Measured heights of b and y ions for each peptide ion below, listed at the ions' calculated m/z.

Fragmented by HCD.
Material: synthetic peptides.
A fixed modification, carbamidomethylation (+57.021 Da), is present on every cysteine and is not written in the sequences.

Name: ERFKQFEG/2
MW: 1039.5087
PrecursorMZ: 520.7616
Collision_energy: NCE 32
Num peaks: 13
205.082 160 y2
286.151 350 b2
345.190 280 b5++
352.150 200 y3
418.724 539 b6++
433.219 160 b3
456.240 210 y7++
480.209 100 y4
483.246 380 b7++
561.314 689 b4
689.373 999 b5
755.372 100 y6
836.441 290 b6

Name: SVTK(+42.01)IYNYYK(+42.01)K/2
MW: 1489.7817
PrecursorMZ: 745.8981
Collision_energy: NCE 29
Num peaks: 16
147.113 160 y1
187.108 350 b2
288.155 80 b3
317.218 380 y2
458.261 160 b4
480.282 280 y3
571.345 70 b5
602.324 70 y8++
643.345 200 y4
652.848 100 y9++
757.388 290 y5
920.451 999 y6
1011.515 30 b8
1033.535 699 y7
1203.641 140 y8
1304.688 180 y9

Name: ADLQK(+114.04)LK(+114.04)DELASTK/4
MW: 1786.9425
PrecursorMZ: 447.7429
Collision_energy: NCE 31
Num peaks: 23
147.113 380 y1
168.100 20 y3++
187.071 240 b2
203.618 50 y4++
248.160 300 y2
260.160 20 y5++
300.155 150 b3
335.193 659 y3
335.680 30 b5++
406.230 999 y4
428.214 90 b4
503.264 150 y8++
519.314 250 y5
559.806 90 y9++
570.804 30 b8++
635.325 40 b9++
648.356 90 y6
670.352 100 b5
680.875 120 y10++
727.386 40 b11++
763.383 190 y7
783.436 40 b6
1005.521 40 y8

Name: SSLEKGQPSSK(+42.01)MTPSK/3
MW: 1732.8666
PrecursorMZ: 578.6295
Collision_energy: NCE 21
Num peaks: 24
147.113 40 y1
175.071 230 b2
331.198 180 y3
365.690 140 b7++
410.715 120 y7++
414.217 70 b8++
432.245 160 y4
457.733 220 b9++
501.249 20 b10++
502.758 999 y9++
563.286 220 y5
586.301 150 b11++
651.822 40 b12++
659.345 110 y12++
702.345 150 b13++
723.867 490 y13++
730.373 599 b7
733.391 160 y6
780.409 719 y14++
820.423 430 y7
823.925 120 y15++
907.455 80 y8
914.458 40 b9
1004.508 140 y9

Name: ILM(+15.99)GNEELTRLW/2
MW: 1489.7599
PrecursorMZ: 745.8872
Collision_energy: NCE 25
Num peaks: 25
205.097 190 y1
227.175 360 b2
318.181 280 y2
374.211 350 b3
431.232 60 b4
474.282 330 y3
545.275 80 b5
575.330 480 y4
587.300 709 b10++
632.803 999 y10++
643.842 539 b11++
674.318 100 b6
688.414 350 y5
689.345 579 y11++
803.360 100 b7
817.457 390 y6
916.444 80 b8
946.499 270 y7
1017.492 50 b9
1060.542 250 y8
1117.564 949 y9
1173.593 210 b10
1264.599 589 y10
1286.677 90 b11
1377.683 40 y11

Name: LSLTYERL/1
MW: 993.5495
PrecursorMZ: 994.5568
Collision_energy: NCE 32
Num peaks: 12
201.123 30 b2
288.203 150 y2
314.207 10 b3
415.255 50 b4
417.246 20 y3
578.318 20 b5
580.309 20 y4
681.357 30 y5
707.361 10 b6
794.441 20 y6
863.462 150 b7
881.473 999 y7

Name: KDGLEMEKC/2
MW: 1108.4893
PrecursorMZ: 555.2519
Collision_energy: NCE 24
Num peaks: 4
179.048 999 y1
803.360 333 b7
931.455 666 b8
981.402 666 y8

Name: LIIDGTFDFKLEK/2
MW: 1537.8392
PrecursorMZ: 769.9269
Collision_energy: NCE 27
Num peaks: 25
147.113 100 y1
227.175 899 b2
276.155 60 y2
340.259 70 b3
389.239 70 y3
455.286 110 b4
512.308 10 b5
517.334 70 y4
542.787 160 y9++
600.301 160 y10++
613.356 20 b6
656.843 999 y11++
664.403 140 y5
713.385 200 y12++
779.430 120 y6
875.451 30 b8
926.498 220 y7
1027.546 110 y8
1084.567 440 y9
1150.614 20 b10
1199.594 719 y10
1263.698 50 b11
1312.678 789 y11
1392.741 60 b12
1425.762 10 y12